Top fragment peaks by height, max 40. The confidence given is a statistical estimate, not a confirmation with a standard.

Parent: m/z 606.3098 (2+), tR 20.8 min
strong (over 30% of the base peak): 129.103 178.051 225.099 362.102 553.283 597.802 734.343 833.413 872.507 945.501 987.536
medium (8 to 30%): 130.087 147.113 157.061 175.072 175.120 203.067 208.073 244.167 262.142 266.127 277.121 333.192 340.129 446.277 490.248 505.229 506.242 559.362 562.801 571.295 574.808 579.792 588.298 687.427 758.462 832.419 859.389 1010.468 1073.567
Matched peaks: 175.120: y(1) +R, 333.192: y(3) +TG, 446.277: y(4) +I, 559.362: y(5) +L, 687.427: y(6) +Q, 758.462: y(7) +A, 872.507: y(8) +N, 987.536: y(9) +D, 562.801: y(10)^2+ +H, 225.099: b(2) +SH, 340.129: b(3) +D, 597.802: parent-NH3^2+
Sequence: SHDNAQLITGR (confidence 0.99)
Chemical formula: C49H82N18O18
Error: -0.3 ppm
Bonds covered: 9 of 10
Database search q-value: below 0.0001
Source protein: Disintegrin and metalloproteinase domain-containing protein 19 (Adam19, O35674)
Precursor neutral mass: 1210.605 Da

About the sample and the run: The sample was taken from Mus musculus. Recorded for this sample: material: placental extracellular vesicles; time: embryonic day 10.5; extract: size exclusion chromatography EVs, gel band. The proteins underwent trypsin digestion. The mass spectrometer was Orbitrap Fusion.